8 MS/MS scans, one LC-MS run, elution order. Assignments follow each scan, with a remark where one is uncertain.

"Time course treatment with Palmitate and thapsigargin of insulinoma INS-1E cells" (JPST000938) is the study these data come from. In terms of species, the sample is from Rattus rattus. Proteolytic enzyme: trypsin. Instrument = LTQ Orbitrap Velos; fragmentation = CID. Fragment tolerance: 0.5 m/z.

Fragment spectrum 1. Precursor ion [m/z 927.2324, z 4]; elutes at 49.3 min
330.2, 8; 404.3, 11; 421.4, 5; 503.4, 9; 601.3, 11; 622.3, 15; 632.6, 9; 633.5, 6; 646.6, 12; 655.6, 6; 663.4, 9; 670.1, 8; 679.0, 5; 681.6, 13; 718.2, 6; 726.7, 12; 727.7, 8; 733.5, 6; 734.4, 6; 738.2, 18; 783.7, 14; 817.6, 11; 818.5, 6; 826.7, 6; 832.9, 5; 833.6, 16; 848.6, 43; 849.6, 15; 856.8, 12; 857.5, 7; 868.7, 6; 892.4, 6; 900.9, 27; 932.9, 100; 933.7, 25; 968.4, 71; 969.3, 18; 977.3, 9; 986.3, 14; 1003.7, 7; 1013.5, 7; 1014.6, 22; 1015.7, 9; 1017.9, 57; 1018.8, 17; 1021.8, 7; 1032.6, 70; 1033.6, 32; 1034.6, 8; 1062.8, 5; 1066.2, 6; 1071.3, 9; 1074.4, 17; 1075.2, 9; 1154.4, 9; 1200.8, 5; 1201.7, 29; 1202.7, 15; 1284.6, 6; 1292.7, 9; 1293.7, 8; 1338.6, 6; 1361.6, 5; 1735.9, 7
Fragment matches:
m/z 817.6: y4
m/z 1003.7: y6
m/z 986.3: y14++
m/z 1021.8: y15++
m/z 681.6: y15+++
m/z 1071.3: y16++
m/z 892.4: y20+++
m/z 404.3: b1
m/z 503.4: b2
m/z 632.6: b3
m/z 733.5: b4
m/z 848.6: b5
m/z 1032.6: b7
m/z 783.7: b11++
m/z 832.9: b12++
m/z 1735.9: b13
m/z 868.7: b13++
m/z 977.3: y14-H2O++
m/z 1014.6: b7-H2O
m/z 1292.7: y8 or b9
m/z 818.5: y4 isotope
m/z 849.6: b5 isotope
m/z 1015.7: b7-H2O isotope
m/z 1033.6: b7 isotope
Best match: [iTRAQ8plex]-VVETDPSPYC[Carbamidomethyl]IVAPDTVIH[Oxidation]C[Carbamidomethyl]EGEPIK[iTRAQ8plex]R
Estimated probability: 45%
Not ruled out: [iTRAQ8plex]-VVETDPSPYC[Carbamidomethyl]IVAP[Oxidation]DTVIHC[Carbamidomethyl]EGEPIK[iTRAQ8plex]R (15%); [iTRAQ8plex]-VVETDPSPYC[Carbamidomethyl]IVAPDTVIHC[Carbamidomethyl]EGEP[Oxidation]IK[iTRAQ8plex]R (10%); another sequence or form (30%)
The fragments leave the site open.
Measured neutral mass: 3704.900 Da

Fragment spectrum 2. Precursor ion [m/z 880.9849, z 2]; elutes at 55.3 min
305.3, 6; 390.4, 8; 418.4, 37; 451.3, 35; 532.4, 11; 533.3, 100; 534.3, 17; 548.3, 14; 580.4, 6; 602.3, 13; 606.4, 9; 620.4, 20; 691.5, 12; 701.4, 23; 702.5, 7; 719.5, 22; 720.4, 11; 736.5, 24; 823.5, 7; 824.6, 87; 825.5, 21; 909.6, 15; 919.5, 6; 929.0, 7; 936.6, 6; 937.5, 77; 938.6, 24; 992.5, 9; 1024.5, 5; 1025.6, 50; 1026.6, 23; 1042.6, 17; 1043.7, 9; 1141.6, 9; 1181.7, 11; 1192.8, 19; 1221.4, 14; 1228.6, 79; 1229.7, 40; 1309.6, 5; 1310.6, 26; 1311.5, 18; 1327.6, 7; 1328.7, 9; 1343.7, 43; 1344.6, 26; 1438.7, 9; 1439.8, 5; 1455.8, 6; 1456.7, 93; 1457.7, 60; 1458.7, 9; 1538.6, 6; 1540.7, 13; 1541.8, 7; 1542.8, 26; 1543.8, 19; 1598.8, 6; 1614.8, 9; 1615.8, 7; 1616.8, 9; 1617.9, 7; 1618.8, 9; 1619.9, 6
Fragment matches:
m/z 451.3: y1
m/z 580.4: y2
m/z 824.6: y4
m/z 1042.6: y5
m/z 1141.6: y6
m/z 1228.6: y7
m/z 1343.7: y8
m/z 418.4: b1
m/z 533.3: b2
m/z 620.4: b3
m/z 719.5: b4
m/z 937.5: b5
m/z 1181.7: b7
m/z 1310.6: b8
m/z 1024.5: y5-H2O
m/z 1025.6: y5-NH3
m/z 602.3: b3-H2O
m/z 701.4: b4-H2O
m/z 919.5: b5-H2O
m/z 390.4: a1
m/z 691.5: a4
m/z 534.3: b2 isotope
m/z 702.5: b4-H2O isotope
m/z 720.4: b4 isotope
m/z 825.5: y4 isotope
m/z 938.6: b5 isotope
m/z 1026.6: y5-NH3 isotope
m/z 1043.7: y5 isotope
m/z 1229.7: y7 isotope
m/z 1311.5: b8 isotope
m/z 1344.6: y8 isotope
Best match: [iTRAQ8plex]-IDSVW[Dioxidation]PFEK[iTRAQ8plex]
Estimated probability: 90%
Not ruled out: none close
Chemical formula: C68[13C]14H125N17[15N]2O23; Cleavages seen: 7 of 8; Measured neutral mass: 1759.955 Da; Order taken from the database: P6-F7

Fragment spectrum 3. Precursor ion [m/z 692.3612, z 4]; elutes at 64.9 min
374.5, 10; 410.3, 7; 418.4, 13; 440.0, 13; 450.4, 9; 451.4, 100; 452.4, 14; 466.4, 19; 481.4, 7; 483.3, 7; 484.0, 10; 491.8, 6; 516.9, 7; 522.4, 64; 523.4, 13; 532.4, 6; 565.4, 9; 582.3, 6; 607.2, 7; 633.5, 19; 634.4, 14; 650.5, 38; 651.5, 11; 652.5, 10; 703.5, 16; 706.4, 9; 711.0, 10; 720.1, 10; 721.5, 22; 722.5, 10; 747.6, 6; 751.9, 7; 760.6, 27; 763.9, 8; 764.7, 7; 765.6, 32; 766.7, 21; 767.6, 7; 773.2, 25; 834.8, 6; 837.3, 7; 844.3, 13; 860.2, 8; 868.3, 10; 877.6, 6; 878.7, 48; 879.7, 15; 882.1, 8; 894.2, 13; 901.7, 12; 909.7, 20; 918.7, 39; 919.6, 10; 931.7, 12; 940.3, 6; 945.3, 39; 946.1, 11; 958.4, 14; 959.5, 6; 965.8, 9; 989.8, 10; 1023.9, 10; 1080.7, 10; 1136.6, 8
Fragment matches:
m/z 451.4: y1
m/z 522.4: y2
m/z 650.5: y3
m/z 721.5: y4
m/z 931.7: y6
m/z 466.4: y6++
m/z 516.9: y7++
m/z 763.9: y10++
m/z 844.3: y11++
m/z 901.7: y12++
m/z 945.3: y13++
m/z 418.4: b1
m/z 565.4: b2
m/z 765.6: b4
m/z 878.7: b5
m/z 965.8: b6
m/z 1080.7: b7
m/z 868.3: b11++
m/z 918.7: b12++
m/z 1023.9: b14++
m/z 633.5: y3-NH3
m/z 703.5: y4-H2O
m/z 747.6: b4-H2O
m/z 909.7: b12-H2O++
m/z 452.4: y1 isotope
m/z 523.4: y2 isotope
m/z 651.5: y3 isotope
m/z 722.5: y4 isotope
m/z 879.7: b5 isotope
Best match: [iTRAQ8plex]-LFSLLSDC[Carbamidomethyl]M[Oxidation]W[Dioxidation]ETPIAQAK[iTRAQ8plex]
Estimated probability: 85%
Not ruled out: another sequence or form (15%)
Chemical formula: C109[13C]14H196N28[15N]2O37S2; Cleavages seen: 13 of 17; Measured neutral mass: 2765.416 Da; Order taken from the database: S3-L4, M9-E11, P13-I14

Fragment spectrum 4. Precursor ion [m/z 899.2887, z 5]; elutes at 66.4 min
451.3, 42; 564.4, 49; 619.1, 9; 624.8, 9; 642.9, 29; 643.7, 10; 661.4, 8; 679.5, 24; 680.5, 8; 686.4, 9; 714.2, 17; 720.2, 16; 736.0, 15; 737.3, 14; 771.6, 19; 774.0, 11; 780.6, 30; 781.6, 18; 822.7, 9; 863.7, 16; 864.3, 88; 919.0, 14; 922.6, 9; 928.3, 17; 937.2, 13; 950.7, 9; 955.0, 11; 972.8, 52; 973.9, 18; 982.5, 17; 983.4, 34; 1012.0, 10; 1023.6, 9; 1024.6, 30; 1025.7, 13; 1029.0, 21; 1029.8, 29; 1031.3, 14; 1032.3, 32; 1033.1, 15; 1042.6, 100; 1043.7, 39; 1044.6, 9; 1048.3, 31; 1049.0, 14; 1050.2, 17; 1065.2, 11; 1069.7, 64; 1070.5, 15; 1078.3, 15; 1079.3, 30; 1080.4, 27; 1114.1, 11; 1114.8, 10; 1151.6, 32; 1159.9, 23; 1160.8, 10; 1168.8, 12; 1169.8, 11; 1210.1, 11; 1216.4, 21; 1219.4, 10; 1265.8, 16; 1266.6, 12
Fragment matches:
m/z 451.3: y1
m/z 564.4: y2
m/z 642.9: b6++
m/z 736.0: b8++
m/z 771.6: b9++
m/z 937.2: b12++
m/z 972.8: b13++
m/z 1029.0: b14++
m/z 1216.4: b17++
m/z 1265.8: b18++
Best match: [iTRAQ8plex]-GVYEK[iTRAQ8plex]VGEATETALTC[Carbamidomethyl]LVEK[iTRAQ8plex]MN[Deamidated]VFDTELK[iTRAQ8plex]
Estimated probability: 75%
Not ruled out: [iTRAQ8plex]-GVYEK[iTRAQ8plex]VGEATETALTC[Carbamidomethyl]LVEK[iTRAQ8plex]MNVFDTELK[iTRAQ8plex] isolated at M+1 (15%)
The extra dalton could be deamidation or an isotope peak.
Measured neutral mass: 4491.407 Da

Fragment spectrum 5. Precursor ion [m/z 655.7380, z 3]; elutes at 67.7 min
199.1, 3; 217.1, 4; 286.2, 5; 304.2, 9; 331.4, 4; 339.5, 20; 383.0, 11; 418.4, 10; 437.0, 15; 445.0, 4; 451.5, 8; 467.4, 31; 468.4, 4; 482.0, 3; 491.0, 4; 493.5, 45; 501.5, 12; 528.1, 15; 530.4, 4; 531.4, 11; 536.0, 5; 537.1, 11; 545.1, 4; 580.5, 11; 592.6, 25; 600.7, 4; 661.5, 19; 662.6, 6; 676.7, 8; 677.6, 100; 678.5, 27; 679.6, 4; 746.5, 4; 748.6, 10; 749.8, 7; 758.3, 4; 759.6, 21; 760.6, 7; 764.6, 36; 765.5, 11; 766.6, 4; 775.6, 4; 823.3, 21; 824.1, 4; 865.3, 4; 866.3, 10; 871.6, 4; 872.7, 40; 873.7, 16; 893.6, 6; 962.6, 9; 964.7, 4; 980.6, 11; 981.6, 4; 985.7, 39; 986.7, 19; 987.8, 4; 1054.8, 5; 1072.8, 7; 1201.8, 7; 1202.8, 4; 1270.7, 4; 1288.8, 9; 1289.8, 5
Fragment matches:
m/z 451.5: y1
m/z 677.6: y3
m/z 339.5: y3++
m/z 764.6: y4
m/z 383.0: y4++
m/z 893.6: y5
m/z 980.6: y6
m/z 491.0: y6++
m/z 661.5: y9++
m/z 418.4: b1
m/z 531.4: b2
m/z 759.6: b4
m/z 872.7: b5
m/z 437.0: b5++
m/z 985.7: b6
m/z 493.5: b6++
m/z 1072.8: b7
m/z 537.1: b7++
m/z 1201.8: b8
m/z 1288.8: b9
m/z 758.3: b11++
m/z 746.5: y4-H2O
m/z 962.6: y6-H2O
m/z 482.0: y6-H2O++
m/z 1054.8: b7-H2O
m/z 528.1: b7-H2O++
m/z 592.6: b8-H2O++
m/z 678.5: y3 isotope
m/z 760.6: b4 isotope
m/z 765.5: y4 isotope
m/z 873.7: b5 isotope
m/z 981.6: y6 isotope
m/z 986.7: b6 isotope
m/z 1202.8: b8 isotope
m/z 1289.8: b9 isotope
Best match: [iTRAQ8plex]-IILDLISESP[Oxidation]IK[iTRAQ8plex]
Estimated probability: 65%
Not ruled out: another sequence or form (35%)
Measured neutral mass: 1964.192 Da

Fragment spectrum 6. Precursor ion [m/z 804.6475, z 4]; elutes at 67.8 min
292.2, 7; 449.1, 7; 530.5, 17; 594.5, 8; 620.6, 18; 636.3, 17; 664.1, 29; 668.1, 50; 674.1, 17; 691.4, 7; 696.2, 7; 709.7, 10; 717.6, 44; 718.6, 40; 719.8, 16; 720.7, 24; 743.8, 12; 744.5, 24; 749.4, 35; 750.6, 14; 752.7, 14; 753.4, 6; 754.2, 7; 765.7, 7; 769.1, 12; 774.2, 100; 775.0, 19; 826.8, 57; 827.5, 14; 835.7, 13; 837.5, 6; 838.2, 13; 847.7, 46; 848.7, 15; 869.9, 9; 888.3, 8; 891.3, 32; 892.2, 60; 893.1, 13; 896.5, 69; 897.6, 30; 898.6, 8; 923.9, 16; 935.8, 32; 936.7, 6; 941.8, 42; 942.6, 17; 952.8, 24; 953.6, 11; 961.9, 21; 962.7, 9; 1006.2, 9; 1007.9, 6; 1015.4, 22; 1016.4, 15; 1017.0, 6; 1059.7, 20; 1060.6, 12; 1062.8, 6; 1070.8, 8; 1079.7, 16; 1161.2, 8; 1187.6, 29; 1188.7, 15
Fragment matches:
m/z 674.1: y11++
m/z 717.6: y12++
m/z 847.7: y14++
m/z 891.3: y15++
m/z 941.8: y16++
m/z 1015.4: y17++
m/z 636.3: b3
m/z 749.4: b4
m/z 896.5: b5
m/z 1059.7: b6
m/z 1187.6: b7
m/z 892.2: b12++
m/z 935.8: b13++
m/z 1006.2: y17-H2O++
m/z 594.5: y15+++ or b7++
m/z 774.2: y13++ or y19+++
m/z 750.6: b4 isotope
m/z 897.6: b5 isotope
m/z 1060.6: b6 isotope
m/z 1188.7: b7 isotope
Best match: [iTRAQ8plex]-DSEIFYQFTSFLSP[Oxidation]GVIYHC[Carbamidomethyl]DLTR
Estimated probability: 70%
Not ruled out: another sequence or form (30%)
Measured neutral mass: 3214.561 Da

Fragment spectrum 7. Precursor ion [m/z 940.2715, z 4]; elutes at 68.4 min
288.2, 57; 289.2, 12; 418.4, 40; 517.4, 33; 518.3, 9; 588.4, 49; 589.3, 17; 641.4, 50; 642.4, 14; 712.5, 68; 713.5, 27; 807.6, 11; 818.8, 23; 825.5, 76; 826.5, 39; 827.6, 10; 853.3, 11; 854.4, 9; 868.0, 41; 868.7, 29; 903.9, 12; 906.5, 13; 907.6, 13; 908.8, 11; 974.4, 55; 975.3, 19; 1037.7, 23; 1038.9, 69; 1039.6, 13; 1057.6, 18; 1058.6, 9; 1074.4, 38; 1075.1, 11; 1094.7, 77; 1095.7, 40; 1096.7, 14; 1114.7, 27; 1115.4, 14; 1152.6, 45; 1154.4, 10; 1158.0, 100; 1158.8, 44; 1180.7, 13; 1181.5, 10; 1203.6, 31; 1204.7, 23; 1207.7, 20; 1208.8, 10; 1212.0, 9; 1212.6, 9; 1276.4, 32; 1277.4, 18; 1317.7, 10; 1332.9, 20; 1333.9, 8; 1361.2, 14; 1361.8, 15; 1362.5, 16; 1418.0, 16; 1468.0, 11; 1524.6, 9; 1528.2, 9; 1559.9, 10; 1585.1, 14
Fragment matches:
m/z 288.2: y2
m/z 641.4: y5
m/z 712.5: y6
m/z 825.5: y7
m/z 1037.7: y9
m/z 1094.7: y10
m/z 1207.7: y11
m/z 418.4: b1
m/z 517.4: b2
m/z 588.4: b3
m/z 1203.6: b10
m/z 818.8: b11++
m/z 868.0: b12++
m/z 974.4: b14++
m/z 1038.9: b15++
m/z 1074.4: b16++
m/z 1154.4: b17++
m/z 1212.0: b18++
m/z 1276.4: b19++
m/z 1332.9: b20++
m/z 1361.2: b21++
m/z 1418.0: b22++
m/z 1158.0: b28+++
m/z 807.6: y7-H2O
m/z 1362.5: y22-H2O++
m/z 906.5: y16++ or y8-H2O
m/z 518.3: b2 isotope
m/z 589.3: b3 isotope
m/z 642.4: y5 isotope
m/z 713.5: y6 isotope
m/z 826.5: y7 isotope
m/z 1095.7: y10 isotope
m/z 1204.7: b10 isotope
m/z 1208.8: y11 isotope
Best match: [iTRAQ8plex]-IVAPSGSTADK[iTRAQ8plex]VVIEAC[Carbamidomethyl]DELGIVLAHTDLR
Estimated probability: 99%
Not ruled out: none close
Chemical formula: C150[13C]14H277N43[15N]2O52S; Cleavages seen: 19 of 29; Measured neutral mass: 3757.057 Da; Order taken from the database: P4-D10, V13-I14, H26-D28, L29-R30

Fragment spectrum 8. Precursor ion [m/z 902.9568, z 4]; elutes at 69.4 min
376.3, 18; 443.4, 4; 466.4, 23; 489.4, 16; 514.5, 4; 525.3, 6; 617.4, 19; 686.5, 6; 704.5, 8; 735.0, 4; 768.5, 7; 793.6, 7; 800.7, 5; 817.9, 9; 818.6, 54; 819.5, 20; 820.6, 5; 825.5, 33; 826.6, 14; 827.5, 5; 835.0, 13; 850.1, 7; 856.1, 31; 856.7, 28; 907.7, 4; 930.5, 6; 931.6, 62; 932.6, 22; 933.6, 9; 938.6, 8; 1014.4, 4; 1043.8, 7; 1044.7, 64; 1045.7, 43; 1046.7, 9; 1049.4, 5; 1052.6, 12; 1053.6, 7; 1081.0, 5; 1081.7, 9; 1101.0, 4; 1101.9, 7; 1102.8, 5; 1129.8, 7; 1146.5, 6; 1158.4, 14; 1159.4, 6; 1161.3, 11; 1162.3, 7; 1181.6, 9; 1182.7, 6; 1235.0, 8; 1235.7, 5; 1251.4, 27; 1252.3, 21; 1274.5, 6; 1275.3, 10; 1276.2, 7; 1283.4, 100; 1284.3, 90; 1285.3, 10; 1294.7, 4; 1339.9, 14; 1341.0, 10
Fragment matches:
m/z 525.3: y4
m/z 768.5: y6
m/z 825.5: y7
m/z 938.6: y8
m/z 1052.6: y9
m/z 1181.6: y10
m/z 1294.7: y11
m/z 1081.0: y18++
m/z 1161.3: y19++
m/z 1235.0: y20++
m/z 1283.4: y21++
m/z 856.1: y21+++
m/z 1339.9: y22++
m/z 376.3: b1
m/z 489.4: b2
m/z 617.4: b3
m/z 704.5: b4
m/z 818.6: b5
m/z 931.6: b6
m/z 466.4: b6++
m/z 1044.7: b7
m/z 1101.9: b16++
m/z 1158.4: b17++
m/z 686.5: b4-H2O
m/z 819.5: b5 isotope
m/z 826.6: y7 isotope
m/z 932.6: b6 isotope
m/z 1045.7: b7 isotope
m/z 1053.6: y9 isotope
m/z 1182.7: y10 isotope
Best match: [iTRAQ8plex]-ALQSNILPFC[Carbamidomethyl]DEVM[Oxidation]QLLLENLGNENVHR and a sodium ion in place of a proton (+21.982 Da), position not fixed by the fragments
Estimated probability: 90%
Not ruled out: none close
Measured neutral mass: 3607.798 Da